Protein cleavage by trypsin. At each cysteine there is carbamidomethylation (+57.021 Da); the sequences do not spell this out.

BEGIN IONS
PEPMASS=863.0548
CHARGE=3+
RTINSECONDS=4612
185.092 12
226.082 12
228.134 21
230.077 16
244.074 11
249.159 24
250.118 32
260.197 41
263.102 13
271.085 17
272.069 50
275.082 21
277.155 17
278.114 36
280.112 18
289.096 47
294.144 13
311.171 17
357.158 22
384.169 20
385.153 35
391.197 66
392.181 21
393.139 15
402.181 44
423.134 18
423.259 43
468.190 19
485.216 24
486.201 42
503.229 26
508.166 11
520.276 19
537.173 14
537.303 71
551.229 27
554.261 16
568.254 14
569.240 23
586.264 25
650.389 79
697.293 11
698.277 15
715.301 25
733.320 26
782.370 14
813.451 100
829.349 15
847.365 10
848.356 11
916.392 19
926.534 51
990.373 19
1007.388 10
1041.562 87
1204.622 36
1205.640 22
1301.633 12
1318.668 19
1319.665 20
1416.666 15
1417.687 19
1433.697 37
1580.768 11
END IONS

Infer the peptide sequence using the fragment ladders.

The precursor, m/z 863.0548 with charge state 3+, has neutral mass 2586.143 Da.

Take water plus a proton (19.018) as the start and read the y series from the C-terminus:
y2 260.197: +241.179 = perhaps K + L/I (order unknown)
y3 423.259: +163.062 = Y
y4 537.303: +114.044 = N
y5 650.389: +113.086 = L/I
y6 813.451: +163.062 = Y
y7 926.534: +113.083 = L/I
y8 1041.562: +115.028 = D
y9 1204.622: +163.060 = Y
y10 1318.668: +114.046 = N
y11 1433.697: +115.029 = D
y12 1580.768: +147.071 = F
From the last y ion up to MH+: 1006.38 = an unassigned stretch

Starting from a proton (1.007), the b series reads from the N-terminus:
b2 289.096: +288.089 = perhaps C(+57.02) + Q (order unknown)
b3 402.181: +113.085 = L/I
b4 503.229: +101.048 = T
b6 733.320: +230.091 = perhaps E + T, or M + V (order unknown)
b7 847.365: +114.045 = N
b8 1007.388: +160.023 = C(+57.02)

What the steps support is [288.089]LT[230.091]NCFDNYDLYLNY[241.179]; they leave the rest open. Mass does not tell L from I, so L stands for either.

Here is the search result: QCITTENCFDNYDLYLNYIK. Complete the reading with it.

288.089: QC(cam), 288.089 by calculation
230.091: TE, 230.090 by calculation
241.179: IK, 241.179 by calculation
Peptide mass: 2586.141 Da (calculated).

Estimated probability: 0.99
Labelled peaks:
y2 +IK: 260.197
y3 +Y: 423.259
y4 +N: 537.303
y5 +L: 650.389
y6 +Y: 813.451
y7 +L: 926.534
y8 +D: 1041.562
y9 +Y: 1204.622
y10 +N: 1318.668
y11 +D: 1433.697
y12 +F: 1580.768
b2 +QC: 289.096
b3 +I: 402.181
b4 +T: 503.229
b6 +TE: 733.320
b7 +N: 847.365
b8 +C: 1007.388
y4-NH3: 520.276
y10-NH3: 1301.633
y11-NH3: 1416.666
y12-NH3^2+: 782.370
b2-H2O: 271.085
b2-NH3: 272.069
b3-H2O: 384.169
b3-NH3: 385.153
b4-H2O: 485.216
b4-NH3: 486.201
b5-H2O: 586.264
b6-H2O: 715.301
b7-H2O: 829.349
b8-NH3: 990.373
internal LN: 228.134
internal DN: 230.077
internal LY-CO: 249.159
internal NY-CO: 250.118
internal FD: 263.102
internal NC: 275.082
internal LY: 277.155
internal NY: 278.114
internal YLN: 391.197
internal YDL: 392.181
internal DNY: 393.139
internal CFD: 423.134
internal DNYD: 508.166
internal NCFD: 537.173
internal YLNY: 554.261
y10 iso1: 1319.665